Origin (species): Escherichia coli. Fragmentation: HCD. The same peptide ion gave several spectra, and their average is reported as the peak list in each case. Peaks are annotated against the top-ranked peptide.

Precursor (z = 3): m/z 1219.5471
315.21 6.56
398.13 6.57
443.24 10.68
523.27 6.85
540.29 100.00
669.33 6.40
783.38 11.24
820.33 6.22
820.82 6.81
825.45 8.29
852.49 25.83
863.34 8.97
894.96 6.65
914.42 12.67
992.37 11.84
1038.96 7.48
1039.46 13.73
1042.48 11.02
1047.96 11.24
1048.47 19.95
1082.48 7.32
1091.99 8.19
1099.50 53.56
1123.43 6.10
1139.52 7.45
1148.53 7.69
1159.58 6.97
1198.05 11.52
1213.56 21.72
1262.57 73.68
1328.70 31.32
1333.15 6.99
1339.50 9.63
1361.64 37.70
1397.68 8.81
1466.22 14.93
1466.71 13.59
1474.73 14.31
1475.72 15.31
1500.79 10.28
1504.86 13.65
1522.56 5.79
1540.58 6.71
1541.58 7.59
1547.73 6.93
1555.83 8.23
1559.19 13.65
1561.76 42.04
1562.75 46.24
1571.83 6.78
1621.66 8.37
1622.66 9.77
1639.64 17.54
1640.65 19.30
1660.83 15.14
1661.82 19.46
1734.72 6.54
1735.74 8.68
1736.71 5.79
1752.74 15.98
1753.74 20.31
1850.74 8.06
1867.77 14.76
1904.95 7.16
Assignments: int(KVS) at 315.21 | b4-H2O at 398.13 | y4 at 443.24 | y5-NH3 at 523.27 | y5 at 540.29 | y6 at 669.33 | y7 at 783.38 | b14++ at 820.82 | b7 at 863.34 | y16++ at 894.96 | y8 at 914.42 | b8 at 992.37 | b18-H2O++ at 1039.46 | y9 at 1042.48 | b18++ at 1048.47 | y10-NH3 at 1082.48 | b19++ at 1091.99 | y10 at 1099.50 | b9 at 1123.43 | b20-H2O++ at 1139.52 | b20++ at 1148.53 | y21++ at 1159.58 | b21++ at 1198.05 | p-H2O+++ at 1213.56 | y11 at 1262.57 | y24++ at 1333.15 | b11 at 1339.50 | y12 at 1361.64 | y25++ at 1397.68 | y26++ at 1466.22 | y26++ iso1 at 1466.71 | y13 at 1474.73 | y13 iso1 at 1475.72 | b13 at 1541.58 | y27++ at 1547.73 | b27++ at 1559.19 | y14 at 1561.76 | y14 iso1 at 1562.75 | b14 at 1640.65 | y15 at 1660.83 | y15 iso1 at 1661.82 | b15-NH3 at 1736.71 | b15 at 1753.74 | b16-H2O at 1850.74
Top candidate: EGNDFYHEMTDSN[Deamidated]VIDKVSLVYGQMNEPPGNR (prob. 0.99)
Calculated mass: 3655.6195 Da
Intensity explained: 77%
Organism: Escherichia coli
Order taken from the database: E1-F5, T10-D11, S12-N13, P29-R32